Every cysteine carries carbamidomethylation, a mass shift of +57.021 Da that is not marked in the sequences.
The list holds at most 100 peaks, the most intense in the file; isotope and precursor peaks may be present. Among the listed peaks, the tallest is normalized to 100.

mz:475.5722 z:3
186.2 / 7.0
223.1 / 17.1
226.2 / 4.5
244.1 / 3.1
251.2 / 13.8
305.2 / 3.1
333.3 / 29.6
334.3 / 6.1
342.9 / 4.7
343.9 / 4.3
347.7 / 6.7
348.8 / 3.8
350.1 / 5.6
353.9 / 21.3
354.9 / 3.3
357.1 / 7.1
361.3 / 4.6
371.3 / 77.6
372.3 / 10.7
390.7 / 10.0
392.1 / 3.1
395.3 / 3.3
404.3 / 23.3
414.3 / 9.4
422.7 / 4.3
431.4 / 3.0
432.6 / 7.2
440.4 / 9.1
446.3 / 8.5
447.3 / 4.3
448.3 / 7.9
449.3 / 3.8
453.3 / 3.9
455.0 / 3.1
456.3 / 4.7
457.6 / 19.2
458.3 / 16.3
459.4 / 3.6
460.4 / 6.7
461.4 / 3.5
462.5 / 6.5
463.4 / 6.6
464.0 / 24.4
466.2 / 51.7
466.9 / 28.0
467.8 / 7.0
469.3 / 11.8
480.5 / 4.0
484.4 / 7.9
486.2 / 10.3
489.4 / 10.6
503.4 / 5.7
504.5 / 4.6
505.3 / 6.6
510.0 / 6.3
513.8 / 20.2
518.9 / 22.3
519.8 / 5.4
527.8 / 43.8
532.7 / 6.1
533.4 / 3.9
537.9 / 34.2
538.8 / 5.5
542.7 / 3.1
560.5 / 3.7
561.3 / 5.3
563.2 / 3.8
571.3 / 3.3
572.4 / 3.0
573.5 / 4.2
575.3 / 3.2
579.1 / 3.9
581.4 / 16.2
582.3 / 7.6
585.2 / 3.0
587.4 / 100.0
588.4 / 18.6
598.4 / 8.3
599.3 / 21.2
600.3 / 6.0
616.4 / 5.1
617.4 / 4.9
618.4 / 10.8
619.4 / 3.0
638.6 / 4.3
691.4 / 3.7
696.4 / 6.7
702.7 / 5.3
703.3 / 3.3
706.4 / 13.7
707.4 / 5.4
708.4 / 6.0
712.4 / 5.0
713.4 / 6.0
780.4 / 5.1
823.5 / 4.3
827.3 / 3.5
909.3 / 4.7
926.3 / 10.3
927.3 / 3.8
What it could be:
#1 KYGMTMDNLPVR | 99%
PTMs: none; Precursor error: -0.3 ppm; Intensity explained: 25%; From protein: Uncharacterized protein (CGI_10005411, K1R4R5); Protein positions: 35-46; Neutral mass: 1423.695 Da
Assignments:
  371.3 y3
  466.2 y4-H2O
  527.8 b9 2+
  518.9 b9-H2O 2+
  581.4 b5 or y5-NH3
  372.3 y3 13C
  414.3 b7 2+
  598.4 y5
  484.4 y4
  713.4 y6
  712.4 b6
  827.3 b7

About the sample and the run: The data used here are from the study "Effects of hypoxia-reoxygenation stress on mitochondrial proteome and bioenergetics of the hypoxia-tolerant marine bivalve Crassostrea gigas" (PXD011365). Sampled organism(s): Magallana gigas. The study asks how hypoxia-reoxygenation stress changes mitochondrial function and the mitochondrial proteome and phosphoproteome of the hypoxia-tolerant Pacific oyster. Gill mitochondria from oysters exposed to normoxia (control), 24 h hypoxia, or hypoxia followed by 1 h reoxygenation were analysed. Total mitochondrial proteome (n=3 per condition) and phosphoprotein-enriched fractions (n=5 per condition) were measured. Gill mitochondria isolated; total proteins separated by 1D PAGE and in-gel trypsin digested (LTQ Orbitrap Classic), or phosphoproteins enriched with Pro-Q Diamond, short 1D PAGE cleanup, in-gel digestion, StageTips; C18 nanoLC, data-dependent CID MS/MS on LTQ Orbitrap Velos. Sample details: material: gill mitochondria; extract: phosphoprotein-enriched mitochondrial proteins. Proteins were cut into peptides with trypsin. Fragment masses are of low resolution, good to about 0.5 m/z.